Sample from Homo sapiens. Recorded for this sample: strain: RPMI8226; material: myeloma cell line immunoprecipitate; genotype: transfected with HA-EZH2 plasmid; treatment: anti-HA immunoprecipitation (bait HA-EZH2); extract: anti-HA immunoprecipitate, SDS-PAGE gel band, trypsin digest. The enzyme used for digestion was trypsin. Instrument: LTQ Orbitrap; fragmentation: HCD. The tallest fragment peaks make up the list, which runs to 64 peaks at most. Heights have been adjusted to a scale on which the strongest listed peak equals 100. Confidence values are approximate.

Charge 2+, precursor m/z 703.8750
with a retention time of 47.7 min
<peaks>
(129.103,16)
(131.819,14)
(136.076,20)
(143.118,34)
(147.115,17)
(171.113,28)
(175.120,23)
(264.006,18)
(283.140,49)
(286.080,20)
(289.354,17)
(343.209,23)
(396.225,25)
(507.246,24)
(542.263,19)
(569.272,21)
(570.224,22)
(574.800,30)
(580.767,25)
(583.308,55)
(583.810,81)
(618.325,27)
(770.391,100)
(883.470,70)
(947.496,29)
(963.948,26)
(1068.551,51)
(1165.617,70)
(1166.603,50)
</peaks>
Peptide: GLAPGQIYTYPAR
Chance of being right: 50%
Alternative assignments: GLAPGQLYTYPAR (50%)
Leucine and isoleucine cannot be told apart here.
Peak assignments (top candidate): 136.08 -> imm. Y, 143.12 -> a_2, 171.11 -> b_2, 175.12 -> y_1, 283.14 -> int PGQ, 343.21 -> y_3, 396.23 -> b_5, 583.31 -> y_10(2+), 770.39 -> y_6, 883.47 -> y_7, 1068.55 -> y_9